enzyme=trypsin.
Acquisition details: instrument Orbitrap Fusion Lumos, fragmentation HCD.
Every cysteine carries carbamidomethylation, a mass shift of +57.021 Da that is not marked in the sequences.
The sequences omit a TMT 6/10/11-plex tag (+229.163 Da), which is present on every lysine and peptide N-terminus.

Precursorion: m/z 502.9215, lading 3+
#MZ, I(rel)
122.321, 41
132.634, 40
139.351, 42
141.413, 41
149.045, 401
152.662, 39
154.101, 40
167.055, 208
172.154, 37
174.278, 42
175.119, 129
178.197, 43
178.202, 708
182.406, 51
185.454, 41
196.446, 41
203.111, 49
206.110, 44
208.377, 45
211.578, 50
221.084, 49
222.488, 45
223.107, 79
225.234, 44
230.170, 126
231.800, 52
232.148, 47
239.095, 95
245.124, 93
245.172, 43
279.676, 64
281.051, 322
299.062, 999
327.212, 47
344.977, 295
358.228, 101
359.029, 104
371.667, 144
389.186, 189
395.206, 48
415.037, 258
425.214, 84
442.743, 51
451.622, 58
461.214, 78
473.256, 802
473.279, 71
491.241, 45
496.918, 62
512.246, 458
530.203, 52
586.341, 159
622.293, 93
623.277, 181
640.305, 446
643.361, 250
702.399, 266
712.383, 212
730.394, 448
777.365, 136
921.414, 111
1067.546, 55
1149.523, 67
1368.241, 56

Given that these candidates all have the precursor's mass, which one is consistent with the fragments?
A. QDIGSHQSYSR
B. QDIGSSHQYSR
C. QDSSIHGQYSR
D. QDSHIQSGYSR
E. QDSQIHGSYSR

A, i.e. QDIGSHQSYSR.

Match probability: 99%
Fragment assignments:
ion	m/z
b2	473.256
y4	512.246
b5	730.394
y5	640.305
a5	702.399
b4	643.361
b5-H2O	712.383
y6 2+	389.186
y5-NH3	623.277
b3	586.341
y6	777.365
y1	175.119
intact tag	230.170
y8	921.414
b1	358.228
y5-H2O	622.293
y2-NH3	245.124
y3	425.214
y8 2+	461.214
y10	1149.523
precursor-H2O 3+	496.918
internal-IGSH	395.206